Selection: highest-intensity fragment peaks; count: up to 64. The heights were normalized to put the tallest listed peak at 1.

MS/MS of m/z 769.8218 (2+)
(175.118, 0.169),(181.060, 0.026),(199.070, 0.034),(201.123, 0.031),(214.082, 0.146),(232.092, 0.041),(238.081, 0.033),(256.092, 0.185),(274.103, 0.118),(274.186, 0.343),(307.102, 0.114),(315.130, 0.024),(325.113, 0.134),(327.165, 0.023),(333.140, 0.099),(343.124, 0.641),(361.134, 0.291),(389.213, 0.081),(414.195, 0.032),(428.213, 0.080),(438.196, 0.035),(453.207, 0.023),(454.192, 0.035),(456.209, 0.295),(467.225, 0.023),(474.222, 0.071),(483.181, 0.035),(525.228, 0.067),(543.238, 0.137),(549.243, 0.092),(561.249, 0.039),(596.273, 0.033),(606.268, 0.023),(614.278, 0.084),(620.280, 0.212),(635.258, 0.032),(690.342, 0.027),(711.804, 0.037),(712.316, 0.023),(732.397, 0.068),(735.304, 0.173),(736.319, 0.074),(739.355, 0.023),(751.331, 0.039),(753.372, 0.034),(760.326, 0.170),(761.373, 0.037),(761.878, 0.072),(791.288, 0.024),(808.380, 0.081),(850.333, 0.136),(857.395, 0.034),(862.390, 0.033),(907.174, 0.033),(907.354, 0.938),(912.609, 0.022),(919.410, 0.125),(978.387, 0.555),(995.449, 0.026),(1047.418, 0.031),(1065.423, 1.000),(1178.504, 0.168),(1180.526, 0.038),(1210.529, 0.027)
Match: (+42.01)-SSGSLSAGDDAC(+57.02)DVR (prob. 0.99)
PTMs: acetylation on the N-terminus and carbamidomethylation on C12
Chemical formula: C58H95N19O28S
Calculated mass: 1537.6315 Da
Precursor mass error: -1.6 ppm
Matched intensity: 77%
Protein: Methionine--tRNA ligase, mitochondrial (MARS2, Q96GW9)
Residues: 30-44
Taxon: Homo sapiens
Residues the ladder does not order: S1-G3
Labelled peaks:
175.118	y1 +R
274.186	y2 +V
389.213	y3 +D
549.243	y4 +C(+57.02)
620.280	y5 +A
735.304	y6 +D
850.333	y7 +D
907.354	y8 +G
978.387	y9 +A
1065.423	y10 +S
1178.504	y11 +L
274.103	b3 +(+42.01)-SSG
361.134	b4 +S
474.222	b5 +L
561.249	b6 +S
1047.418	y10-H2O
199.070	b2-H2O
256.092	b3-H2O
343.124	b4-H2O
456.209	b5-H2O
543.238	b6-H2O
614.278	b7-H2O
333.140	a4
201.123	int SL
214.082	int SGS-H2O
232.092	int SGS

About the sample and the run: The material is from Homo sapiens. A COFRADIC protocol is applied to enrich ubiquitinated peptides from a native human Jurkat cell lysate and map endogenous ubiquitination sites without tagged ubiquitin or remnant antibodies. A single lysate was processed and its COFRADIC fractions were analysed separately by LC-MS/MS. Conditions of this sample: run type: fraction series; strain: Jurkat; material: cell lysate; extract: ubiquitinated peptides (COFRADIC enrichment); method: Q Exactive. Fragment ions were generated by HCD.